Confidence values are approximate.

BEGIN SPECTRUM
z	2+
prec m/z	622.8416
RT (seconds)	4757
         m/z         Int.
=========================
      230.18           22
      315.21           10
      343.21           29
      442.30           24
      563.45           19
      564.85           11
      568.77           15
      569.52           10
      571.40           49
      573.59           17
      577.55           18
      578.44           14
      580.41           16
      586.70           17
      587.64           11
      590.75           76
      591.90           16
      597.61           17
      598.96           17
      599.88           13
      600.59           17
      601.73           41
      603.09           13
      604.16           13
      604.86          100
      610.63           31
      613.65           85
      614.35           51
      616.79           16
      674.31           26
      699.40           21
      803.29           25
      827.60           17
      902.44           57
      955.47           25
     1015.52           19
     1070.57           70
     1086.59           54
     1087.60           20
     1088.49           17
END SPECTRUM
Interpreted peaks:
674.31  y(5)
803.29  y(6) +E
902.44  y(7) +V
343.21  b(1) +(tmt)-L
442.30  b(2) +V
571.40  b(3) +E
699.40  b(4) +Q
827.60  b(5) +Q
955.47  b(6) +Q
1070.57  b(7) +D
315.21  a(1)
613.65  precursor-H2O++
Top hit: (tmt)-LVEQQQDR (prob. 99%)
PTMs: a TMT 6/10/11-plex tag on the N-terminus
Molecular formula: C49[13C]4H90N15[15N]O18
Calculated monoisotopic mass: 1243.6724 Da
Mass error: -3.0 ppm
Explained intensity: 38%
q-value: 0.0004
Measured neutral mass: 1243.669 Da
Peptide ends: one end was not made by the enzyme
Order not shown by the fragments: none

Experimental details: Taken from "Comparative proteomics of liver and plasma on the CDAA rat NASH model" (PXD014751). The origin of the sample is Rattus norvegicus. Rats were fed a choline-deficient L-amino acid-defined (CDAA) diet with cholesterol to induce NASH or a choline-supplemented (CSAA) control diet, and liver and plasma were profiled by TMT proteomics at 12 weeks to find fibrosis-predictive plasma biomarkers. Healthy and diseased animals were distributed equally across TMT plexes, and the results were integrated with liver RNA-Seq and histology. The digestion used trypsin. Note that the data were acquired on Orbitrap Fusion Lumos with CID fragmentation. Fragment tolerance: 0.5 m/z.